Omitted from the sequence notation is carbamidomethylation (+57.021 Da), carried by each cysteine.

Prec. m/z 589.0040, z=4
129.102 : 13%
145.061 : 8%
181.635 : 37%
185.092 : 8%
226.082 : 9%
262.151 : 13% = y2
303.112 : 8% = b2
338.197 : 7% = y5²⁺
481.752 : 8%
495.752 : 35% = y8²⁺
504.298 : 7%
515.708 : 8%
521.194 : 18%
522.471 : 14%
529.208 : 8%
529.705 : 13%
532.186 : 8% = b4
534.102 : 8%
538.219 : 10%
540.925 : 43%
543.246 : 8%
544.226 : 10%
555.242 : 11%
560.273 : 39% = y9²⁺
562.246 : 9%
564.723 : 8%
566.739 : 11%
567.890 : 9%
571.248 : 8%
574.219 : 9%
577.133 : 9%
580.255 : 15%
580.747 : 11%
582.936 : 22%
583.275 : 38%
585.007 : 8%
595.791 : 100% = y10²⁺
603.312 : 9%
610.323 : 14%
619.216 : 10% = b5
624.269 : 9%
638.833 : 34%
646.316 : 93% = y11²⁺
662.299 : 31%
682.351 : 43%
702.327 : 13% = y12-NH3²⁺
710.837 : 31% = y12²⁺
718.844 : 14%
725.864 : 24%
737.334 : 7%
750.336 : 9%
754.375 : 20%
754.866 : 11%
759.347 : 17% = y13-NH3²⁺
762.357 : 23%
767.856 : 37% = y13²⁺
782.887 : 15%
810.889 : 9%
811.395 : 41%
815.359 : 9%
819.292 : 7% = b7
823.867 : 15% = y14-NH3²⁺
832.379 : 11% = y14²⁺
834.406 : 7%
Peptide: (+43.01)-MQNDSAENETAEGEEKRESR
Certainty: strong
PTMs: carbamylation on the N-terminus | Molecular formula: C89H145N31O42S | Calculated mass: 2351.9884 Da | Precursor error: -0.6 ppm | Share of listed intensity explained: 38% | Bond coverage: 12 of 19 | Source protein: Caldesmon 1 (Cald1, E9QA15) | Taxon: Mus musculus | Measured neutral mass: 2351.987 Da | Residues whose order the peaks leave open: M1-Q2, N3-D4, G13-E15, K16-E18, S19-R20

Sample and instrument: Material from Mus musculus was analysed. Conditions of this sample: material: keratinocytes; genotype: Cre-inducible TurboID-MAP3K1 transgenic. Proteins were proteolysed with trypsin. Measured on Orbitrap Eclipse (HCD).